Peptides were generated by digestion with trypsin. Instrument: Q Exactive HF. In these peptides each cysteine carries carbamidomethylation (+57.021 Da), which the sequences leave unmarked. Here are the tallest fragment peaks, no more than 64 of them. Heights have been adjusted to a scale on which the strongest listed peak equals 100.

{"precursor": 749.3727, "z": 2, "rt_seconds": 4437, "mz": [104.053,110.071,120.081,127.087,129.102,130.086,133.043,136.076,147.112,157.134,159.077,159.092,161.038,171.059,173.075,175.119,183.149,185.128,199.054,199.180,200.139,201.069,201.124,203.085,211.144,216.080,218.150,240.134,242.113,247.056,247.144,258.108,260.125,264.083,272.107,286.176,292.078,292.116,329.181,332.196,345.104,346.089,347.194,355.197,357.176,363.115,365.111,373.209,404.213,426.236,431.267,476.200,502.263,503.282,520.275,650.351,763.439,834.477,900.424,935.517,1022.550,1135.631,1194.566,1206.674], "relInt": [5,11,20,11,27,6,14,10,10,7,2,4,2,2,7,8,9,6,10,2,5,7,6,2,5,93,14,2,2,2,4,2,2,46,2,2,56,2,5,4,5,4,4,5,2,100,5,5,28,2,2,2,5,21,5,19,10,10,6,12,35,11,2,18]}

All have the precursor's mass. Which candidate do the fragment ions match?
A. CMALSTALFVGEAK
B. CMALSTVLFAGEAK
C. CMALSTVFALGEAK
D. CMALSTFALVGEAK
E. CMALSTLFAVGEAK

Answer: A

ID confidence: near certain, 99%
Fragment annotation: 104.05 (imm. M), 120.08 (imm. F), 129.10 (y1-18), 130.09 (y1-17), 133.04 (a1), 147.11 (y1), 157.13 (internal-AL-28), 185.13 (internal-AL), 200.14 (y2-18), 201.12 (y2-17), 203.09 (internal-MA), 218.15 (y2), 242.11 (internal-STA-18), 247.14 (internal-FV), 258.11 (internal-GEA), 260.13 (internal-STA), 264.08 (a2), 286.18 (internal-TAL), 292.08 (b2), 329.18 (y3-18), 332.20 (internal-ALF), 345.10 (b3-18), 347.19 (y3), 357.18 (internal-VGEA), 363.12 (b3), 373.21 (internal-ALST), 404.21 (y4), 431.27 (internal-ALFV), 476.20 (b4), 503.28 (y5), 650.35 (y6), 763.44 (y7), 834.48 (y8), 935.52 (y9), 1022.55 (y10), 1135.63 (y11), 1206.67 (y12)